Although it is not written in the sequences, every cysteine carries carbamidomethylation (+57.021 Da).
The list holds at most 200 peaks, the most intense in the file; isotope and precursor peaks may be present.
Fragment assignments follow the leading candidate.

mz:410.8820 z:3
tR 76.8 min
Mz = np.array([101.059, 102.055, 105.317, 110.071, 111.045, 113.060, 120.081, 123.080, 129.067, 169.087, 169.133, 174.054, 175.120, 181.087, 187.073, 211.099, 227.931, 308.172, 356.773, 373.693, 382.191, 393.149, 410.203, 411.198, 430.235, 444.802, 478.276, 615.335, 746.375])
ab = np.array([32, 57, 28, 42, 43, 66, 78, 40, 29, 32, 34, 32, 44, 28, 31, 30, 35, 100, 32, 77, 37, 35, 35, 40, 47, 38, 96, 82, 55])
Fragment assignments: y(1) 175.120 | y(3) 478.276 | y(4) 615.335 | y(4)(2+) 308.172 | y(5) 746.375 | y(5)(2+) 373.693 | y(6)(2+) 430.235 | a(1) 102.055 | LMH internal 382.191 | imm. H 110.071
Proposed sequence: EEILMHLW[Trp->Kynurenin]R
Estimated confidence: 90%
Other possibilities: none close
Chemical formula: C55H87N15O15S | Intensity explained: 47% | Cleavages seen: 5 of 8 | Order taken from the database: E1-I3, L7-W8

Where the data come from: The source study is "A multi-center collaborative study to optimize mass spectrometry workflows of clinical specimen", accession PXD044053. The sample is from Homo sapiens. Proteolytic enzyme: trypsin. Frag. method: HCD.